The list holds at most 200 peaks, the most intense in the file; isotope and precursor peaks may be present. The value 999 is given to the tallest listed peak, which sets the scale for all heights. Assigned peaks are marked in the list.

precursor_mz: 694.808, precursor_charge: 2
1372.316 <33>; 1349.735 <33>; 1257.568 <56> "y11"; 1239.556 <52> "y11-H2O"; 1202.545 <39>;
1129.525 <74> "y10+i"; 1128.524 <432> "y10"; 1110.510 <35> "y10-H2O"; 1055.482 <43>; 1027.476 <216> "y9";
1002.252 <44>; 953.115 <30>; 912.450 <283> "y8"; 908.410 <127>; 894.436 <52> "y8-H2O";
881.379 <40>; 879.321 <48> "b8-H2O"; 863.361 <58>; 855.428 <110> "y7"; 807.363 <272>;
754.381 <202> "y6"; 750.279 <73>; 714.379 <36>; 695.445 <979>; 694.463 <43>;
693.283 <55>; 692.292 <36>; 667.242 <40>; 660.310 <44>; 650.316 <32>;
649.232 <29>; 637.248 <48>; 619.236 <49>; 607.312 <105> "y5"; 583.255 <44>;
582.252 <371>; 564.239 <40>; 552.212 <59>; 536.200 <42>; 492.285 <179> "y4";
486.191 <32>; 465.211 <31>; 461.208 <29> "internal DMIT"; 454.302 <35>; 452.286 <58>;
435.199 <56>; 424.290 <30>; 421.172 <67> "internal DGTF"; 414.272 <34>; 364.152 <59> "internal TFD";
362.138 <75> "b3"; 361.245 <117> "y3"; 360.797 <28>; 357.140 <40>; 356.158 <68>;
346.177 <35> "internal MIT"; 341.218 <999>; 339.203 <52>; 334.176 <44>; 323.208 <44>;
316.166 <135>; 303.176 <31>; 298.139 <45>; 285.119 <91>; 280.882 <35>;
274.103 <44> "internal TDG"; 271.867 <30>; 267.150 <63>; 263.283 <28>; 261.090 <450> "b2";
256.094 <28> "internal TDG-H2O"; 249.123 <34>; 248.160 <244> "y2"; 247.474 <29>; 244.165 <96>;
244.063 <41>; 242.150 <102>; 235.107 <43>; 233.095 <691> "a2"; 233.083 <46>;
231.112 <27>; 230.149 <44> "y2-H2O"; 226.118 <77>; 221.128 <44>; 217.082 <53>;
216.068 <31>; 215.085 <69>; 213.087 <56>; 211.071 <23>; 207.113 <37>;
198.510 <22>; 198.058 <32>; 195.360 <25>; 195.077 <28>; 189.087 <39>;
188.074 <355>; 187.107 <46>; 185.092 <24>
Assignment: METDGTFDMITK 0.99
Mods: none; Elemental formula: C58H93N13O22S2; Intensity explained: 38%; Backbone bonds with an ion: 10 of 11; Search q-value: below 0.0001; Protein match: Small ribosomal subunit protein uS2 (rpsB, Q8KBK6); Position in protein: 121-132; Species: Chlorobaculum tepidum; Residues whose order the peaks leave open: T11-K12

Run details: The sample was obtained from Chlorobaculum tepidum TLS. Conditions of this sample: material: whole cell lysate; time: 20 hours post incubation. The sample was digested using trypsin. The method of fragmentation was HCD.